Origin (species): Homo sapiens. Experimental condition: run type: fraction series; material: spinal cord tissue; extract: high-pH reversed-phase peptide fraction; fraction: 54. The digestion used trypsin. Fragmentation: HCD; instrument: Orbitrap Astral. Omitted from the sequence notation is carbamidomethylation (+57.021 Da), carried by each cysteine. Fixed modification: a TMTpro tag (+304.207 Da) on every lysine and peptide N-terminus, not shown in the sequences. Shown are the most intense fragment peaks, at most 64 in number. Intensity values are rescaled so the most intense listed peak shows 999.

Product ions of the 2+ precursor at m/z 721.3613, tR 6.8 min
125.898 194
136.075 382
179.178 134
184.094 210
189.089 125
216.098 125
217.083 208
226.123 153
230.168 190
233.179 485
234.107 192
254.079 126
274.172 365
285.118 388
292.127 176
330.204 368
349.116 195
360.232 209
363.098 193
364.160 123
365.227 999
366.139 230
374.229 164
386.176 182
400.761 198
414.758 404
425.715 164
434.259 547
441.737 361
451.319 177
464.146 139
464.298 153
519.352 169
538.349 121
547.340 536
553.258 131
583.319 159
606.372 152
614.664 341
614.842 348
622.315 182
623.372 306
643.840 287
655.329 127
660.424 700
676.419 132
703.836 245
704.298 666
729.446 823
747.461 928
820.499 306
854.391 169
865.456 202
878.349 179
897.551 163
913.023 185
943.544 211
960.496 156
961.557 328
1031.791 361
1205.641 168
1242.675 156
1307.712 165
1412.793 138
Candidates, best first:
* EILSVDCSTN (high)
Chemical formula: C53[13C]7H101N13[15N]2O23S | Theoretical neutral mass: 1440.7091 Da | Share of listed intensity explained: 31% | Cleavages seen: 6 of 9 | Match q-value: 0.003 | From protein: Clusterin (CLU, P10909) | Peptide ends: one end was not made by the enzyme | Stretches of unproven order: V5-D6, C7-S8, T9-N10
Interpreted peaks: y2-H2O at 216.098, y2-NH3 at 217.083, y2 at 234.107, internal-CST at 349.116, internal-DCS at 363.098, b1 at 434.259, y4-NH3 at 464.146, a2 at 519.352, b2 at 547.340, b3 at 660.424, b4-H2O at 729.446, b4 at 747.461, y8-NH3 at 878.349, b6-H2O at 943.544, b6 at 961.557